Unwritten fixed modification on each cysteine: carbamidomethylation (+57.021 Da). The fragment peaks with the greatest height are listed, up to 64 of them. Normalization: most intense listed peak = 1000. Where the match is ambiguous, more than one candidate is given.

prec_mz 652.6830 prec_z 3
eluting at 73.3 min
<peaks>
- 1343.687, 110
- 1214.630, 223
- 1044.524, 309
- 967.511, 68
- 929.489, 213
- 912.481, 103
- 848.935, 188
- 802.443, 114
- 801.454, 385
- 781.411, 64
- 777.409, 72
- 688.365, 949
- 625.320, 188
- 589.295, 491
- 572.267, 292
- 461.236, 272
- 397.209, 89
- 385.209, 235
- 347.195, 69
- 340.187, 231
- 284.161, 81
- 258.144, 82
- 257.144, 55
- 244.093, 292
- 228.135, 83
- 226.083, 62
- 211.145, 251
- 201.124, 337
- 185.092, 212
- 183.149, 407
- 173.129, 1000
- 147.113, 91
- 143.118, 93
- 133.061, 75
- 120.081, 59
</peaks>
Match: SLTTPIEGIDQLVQNAEK
Conf.: 0.99
Modifications: none
Molecular formula: C84H142N22O31
Calculated mass: 1955.0211 Da
Protein match: CydA, cytochrome d ubiquinol oxidase, subunit I (cydA, Q577R6)
Location: 300-317
Organism: Brucella abortus
Order not fixed by the main ion series: S1-L2, P5-I6, G8-I9, A16-E17
Fragment assignments: 147.113: y1, 173.129: a2, 183.149: internal PI-CO, 201.124: b2, 211.145: internal PI, 228.135: internal VQ, 244.093: internal DQ, 258.144: y2-H2O, 284.161: b3-H2O, 340.187: internal PIE, 347.195: y3, 385.209: b4-H2O, 397.209: internal PIEG, 461.236: y4, 572.267: y5-NH3, 589.295: y5, 625.320: internal PIEGID, 688.365: y6, 777.409: y14 2+, 781.411: b8-H2O, 801.454: y7, 912.481: y8-NH3, 929.489: y8, 1044.524: y9, 1214.630: y11, 1343.687: y12

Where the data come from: Species: Brucella abortus. The sample: strain: 104-M; material: cells. Cleaved with trypsin. Analysis was carried out on Q Exactive.